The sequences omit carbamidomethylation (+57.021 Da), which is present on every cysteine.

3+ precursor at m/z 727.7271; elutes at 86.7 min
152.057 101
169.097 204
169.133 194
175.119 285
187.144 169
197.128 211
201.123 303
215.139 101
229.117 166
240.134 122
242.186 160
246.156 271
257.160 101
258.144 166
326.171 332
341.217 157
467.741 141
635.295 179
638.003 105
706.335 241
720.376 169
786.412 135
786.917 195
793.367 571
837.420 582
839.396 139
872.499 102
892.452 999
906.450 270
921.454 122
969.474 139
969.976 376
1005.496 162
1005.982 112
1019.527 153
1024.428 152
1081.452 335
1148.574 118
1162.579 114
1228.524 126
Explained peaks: y7 = 720.376; y15++ = 786.412; y17++ +PD = 892.452; y18+++ +K = 638.003; y2-H2O = 257.160; y2-NH3 = 258.144; a3 = 242.186; y15++ 13C = 786.917
Suggested sequence: VGLKPDVADRLPAELSGGMQK
ID confidence: uncertain, 60%

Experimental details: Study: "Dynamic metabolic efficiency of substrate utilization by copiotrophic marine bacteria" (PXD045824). Species in the dataset: Alteromonas macleodii and Ruegeria pomeroyi DSS-3. The sample: strain: DSS-3; material: cells; medium: glucose + acetate. Digestion enzyme: trypsin. The measurements were made on Orbitrap Fusion.